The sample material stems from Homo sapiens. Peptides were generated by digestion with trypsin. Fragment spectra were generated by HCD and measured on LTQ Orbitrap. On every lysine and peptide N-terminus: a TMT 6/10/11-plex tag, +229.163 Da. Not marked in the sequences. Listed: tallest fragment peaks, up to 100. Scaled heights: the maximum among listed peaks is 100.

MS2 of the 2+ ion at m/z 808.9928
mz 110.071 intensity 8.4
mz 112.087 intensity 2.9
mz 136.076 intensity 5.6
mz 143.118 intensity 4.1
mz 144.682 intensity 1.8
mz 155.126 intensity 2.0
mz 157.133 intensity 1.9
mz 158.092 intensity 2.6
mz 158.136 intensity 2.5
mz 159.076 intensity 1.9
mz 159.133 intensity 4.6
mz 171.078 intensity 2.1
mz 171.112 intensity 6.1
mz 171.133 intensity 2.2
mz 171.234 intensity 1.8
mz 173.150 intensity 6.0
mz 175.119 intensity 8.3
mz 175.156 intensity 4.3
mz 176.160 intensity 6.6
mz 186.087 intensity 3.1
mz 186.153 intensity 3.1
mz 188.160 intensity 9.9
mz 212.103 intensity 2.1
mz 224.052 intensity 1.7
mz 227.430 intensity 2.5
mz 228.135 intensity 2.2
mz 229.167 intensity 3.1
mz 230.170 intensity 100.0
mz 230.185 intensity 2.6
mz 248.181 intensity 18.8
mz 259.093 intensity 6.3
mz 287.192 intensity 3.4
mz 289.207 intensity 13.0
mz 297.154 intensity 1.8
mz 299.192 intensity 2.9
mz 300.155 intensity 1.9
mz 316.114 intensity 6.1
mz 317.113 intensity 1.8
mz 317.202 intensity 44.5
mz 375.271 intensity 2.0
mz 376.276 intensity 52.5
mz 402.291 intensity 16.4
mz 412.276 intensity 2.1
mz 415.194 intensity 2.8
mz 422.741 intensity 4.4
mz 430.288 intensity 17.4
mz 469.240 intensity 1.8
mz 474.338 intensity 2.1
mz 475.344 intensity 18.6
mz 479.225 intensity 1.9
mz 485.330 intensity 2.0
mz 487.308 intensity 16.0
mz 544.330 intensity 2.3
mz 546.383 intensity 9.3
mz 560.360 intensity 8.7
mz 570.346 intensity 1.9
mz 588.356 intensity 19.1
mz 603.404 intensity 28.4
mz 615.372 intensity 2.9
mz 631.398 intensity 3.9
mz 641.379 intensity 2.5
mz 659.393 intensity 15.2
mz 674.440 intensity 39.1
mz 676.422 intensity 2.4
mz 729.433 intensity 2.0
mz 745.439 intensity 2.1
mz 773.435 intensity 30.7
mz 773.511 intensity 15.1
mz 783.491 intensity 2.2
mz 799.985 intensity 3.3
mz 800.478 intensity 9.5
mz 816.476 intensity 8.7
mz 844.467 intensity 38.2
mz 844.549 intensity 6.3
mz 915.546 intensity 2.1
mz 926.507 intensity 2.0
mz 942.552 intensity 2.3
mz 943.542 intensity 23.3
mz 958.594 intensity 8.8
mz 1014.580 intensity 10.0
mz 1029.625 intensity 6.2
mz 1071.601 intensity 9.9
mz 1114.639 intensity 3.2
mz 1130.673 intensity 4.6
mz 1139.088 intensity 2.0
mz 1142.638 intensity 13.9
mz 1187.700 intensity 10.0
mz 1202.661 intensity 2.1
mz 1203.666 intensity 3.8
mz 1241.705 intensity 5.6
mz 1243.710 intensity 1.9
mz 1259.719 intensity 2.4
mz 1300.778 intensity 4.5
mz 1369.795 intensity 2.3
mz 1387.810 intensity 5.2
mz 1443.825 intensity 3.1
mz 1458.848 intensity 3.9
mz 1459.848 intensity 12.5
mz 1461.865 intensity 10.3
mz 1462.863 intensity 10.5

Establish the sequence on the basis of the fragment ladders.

In neutral form, the 2+ precursor at m/z 808.9928 has a mass of 1615.971 Da.

y-ion ladder, read starting at the C-terminus, from H2O plus a proton (19.018):
y1 376.276: +357.258 = K(+229.16)
y2 475.344: +99.068 = V
y3 546.383: +71.039 = A
y4 603.404: +57.021 = G
y5 674.440: +71.036 = A
y6 773.511: +99.071 = V
y7 844.549: +71.038 = A
y8 958.594: +114.045 = N
y9 1029.625: +71.031 = A
y10 1130.673: +101.048 = T
y11 1187.700: +57.027 = G
y12 1300.778: +113.078 = L/I
From the last y ion up to MH+: 316.20 = S with the terminal +229.16

For the b series, read from the N-terminus and start from a proton (1.007):
b1 317.202: +316.195 = S with the terminal +229.16
b2 430.288: +113.086 = L/I
b3 487.308: +57.020 = G
b4 588.356: +101.048 = T
b5 659.393: +71.037 = A
b6 773.435: +114.042 = N
b7 844.467: +71.032 = A
b8 943.542: +99.075 = V
b9 1014.580: +71.038 = A
b10 1071.601: +57.021 = G
b11 1142.638: +71.037 = A
b12 1241.705: +99.067 = V
Interval from the last b ion to the full peptide (MH+ less H2O): 357.26 = K(+229.16)

The peptide comes out as SIGTANAVAGAVK, calculated mass 1615.966 Da. Note that the steps do not separate L from I.

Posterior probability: 99%
Peak identities: 143.118 is int. IG-CO | 158.092 is int. AN-CO | 159.076 is int. GT | 171.112 is int. IG | 186.087 is int. AN | 228.135 is int. VAG | 230.170 is intact tag | 289.207 is a(1) | 317.202 is b(1) | 376.276 is y(1) | 402.291 is a(2) | 412.276 is b(2)-H2O | 430.288 is b(2) | 475.344 is y(2) | 487.308 is b(3) | 546.383 is y(3) | 560.360 is a(4) | 570.346 is b(4)-H2O | 588.356 is b(4) | 603.404 is y(4) | 631.398 is a(5) | 641.379 is b(5)-H2O | 659.393 is b(5) | 674.440 is y(5) | 745.439 is a(6) | 773.435 is b(6) | 773.511 is y(6) | 799.985 is precursor-H2O++ | 800.478 is precursor-NH3++ | 816.476 is a(7) | 844.467 is b(7) | 844.549 is y(7) | 915.546 is a(8) | 926.507 is b(8)-NH3 | 943.542 is b(8) | 958.594 is y(8) | 1014.580 is b(9) | 1029.625 is y(9) | 1071.601 is b(10) | 1114.639 is a(11) | 1130.673 is y(10) | 1142.638 is b(11) | 1187.700 is y(11) | 1241.705 is b(12) | 1300.778 is y(12)